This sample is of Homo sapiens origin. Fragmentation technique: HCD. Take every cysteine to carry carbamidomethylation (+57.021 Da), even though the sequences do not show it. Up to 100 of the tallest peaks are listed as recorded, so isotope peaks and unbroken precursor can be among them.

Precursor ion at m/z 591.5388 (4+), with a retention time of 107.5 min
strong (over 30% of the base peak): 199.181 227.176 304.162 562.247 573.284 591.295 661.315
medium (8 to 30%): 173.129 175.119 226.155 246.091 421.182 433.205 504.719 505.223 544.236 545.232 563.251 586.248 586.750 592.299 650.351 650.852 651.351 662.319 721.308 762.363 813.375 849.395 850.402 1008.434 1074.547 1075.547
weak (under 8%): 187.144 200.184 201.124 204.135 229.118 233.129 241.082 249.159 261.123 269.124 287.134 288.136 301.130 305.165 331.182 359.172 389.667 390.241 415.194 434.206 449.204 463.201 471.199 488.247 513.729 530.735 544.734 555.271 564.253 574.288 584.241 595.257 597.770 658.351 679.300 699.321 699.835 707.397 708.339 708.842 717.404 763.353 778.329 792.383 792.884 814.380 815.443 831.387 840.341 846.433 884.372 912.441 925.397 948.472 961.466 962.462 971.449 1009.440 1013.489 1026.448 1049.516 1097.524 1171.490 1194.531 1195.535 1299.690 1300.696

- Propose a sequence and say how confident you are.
  1. LIYPAHDYHGFTVSTVEEER [0.99]

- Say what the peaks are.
  y4 (562.247), a2 (199.181), y5 (661.315), b2 (227.176), y2 (304.162), y3 (433.205), y1 (175.119), y4 isotope (563.251), y7 (849.395), y4-H2O (544.236), y6 (762.363), int TV-CO (173.129), int YHGF (505.223), int PAHDYH (721.308), y7 isotope (850.402), y5 isotope (662.319), int PAHD (421.182), int TV (201.124), a2 isotope (200.184), y3-H2O (415.194), y2-NH3 (287.134), y3 isotope (434.206), b3 (390.241), b14-H2O++ (792.383), b14-H2O++ isotope (792.884), int YP (261.123), y9 (1049.516), b12++ (708.339), int YP-CO (233.129), y8 (948.472), y7-H2O (831.387), b12++ isotope (708.842), y2 isotope (305.165), y4 2nd isotope (564.253), int YH (301.130), int VE (229.118)

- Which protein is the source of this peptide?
  Persulfide dioxygenase ETHE1, mitochondrial (ETHE1, O95571), residues 190 to 209.

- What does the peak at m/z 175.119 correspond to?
  The ion y1 accounts for m/z 175.119: the last residue (R), charge 1+.

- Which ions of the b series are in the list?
  b2, b3 and b12.